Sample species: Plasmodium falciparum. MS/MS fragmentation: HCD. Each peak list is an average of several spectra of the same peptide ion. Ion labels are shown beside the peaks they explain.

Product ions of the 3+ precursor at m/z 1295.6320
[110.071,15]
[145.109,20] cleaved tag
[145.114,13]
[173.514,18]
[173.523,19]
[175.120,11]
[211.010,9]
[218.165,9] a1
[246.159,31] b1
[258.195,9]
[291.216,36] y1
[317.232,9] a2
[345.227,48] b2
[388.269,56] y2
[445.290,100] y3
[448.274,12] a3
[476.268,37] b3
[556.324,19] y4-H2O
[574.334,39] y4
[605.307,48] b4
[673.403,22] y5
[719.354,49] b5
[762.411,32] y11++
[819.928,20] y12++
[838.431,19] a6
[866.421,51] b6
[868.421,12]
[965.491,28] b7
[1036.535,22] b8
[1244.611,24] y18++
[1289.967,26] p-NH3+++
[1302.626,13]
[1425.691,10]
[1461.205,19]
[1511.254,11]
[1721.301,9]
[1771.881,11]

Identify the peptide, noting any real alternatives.
[+144.1021]-TVMENFVAFVDK[+144.1021]C[+57.0215]C[+57.0215]AADDK[+144.1021]EAC[+57.0215]FAVEGPK[+144.1021]
Conf.: high

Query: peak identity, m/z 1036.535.
m/z 1036.535 = b8; the first 8 residues (TVMENFVA), charge 1+.